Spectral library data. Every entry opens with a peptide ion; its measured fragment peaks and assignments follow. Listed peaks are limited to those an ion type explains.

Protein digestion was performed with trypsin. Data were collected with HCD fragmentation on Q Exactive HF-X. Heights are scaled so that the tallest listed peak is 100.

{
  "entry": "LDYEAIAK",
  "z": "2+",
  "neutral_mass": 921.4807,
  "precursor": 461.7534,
  "mz": [129.10, 136.08, 147.11, 201.13, 218.15, 229.12, 331.24, 364.15, 402.28, 408.15, 479.18, 531.32, 694.39, 809.41],
  "i": [19, 53, 27, 82, 48, 50, 23, 46, 39, 20, 42, 31, 100, 97],
  "label": ["y1-H2O", "imm. Y", "y1", "a2", "y2", "b2", "y3", "int YEA", "y4", "int DYE", "int DYEA", "y5", "y6", "y7"]
}
Assignment confidence: 0.99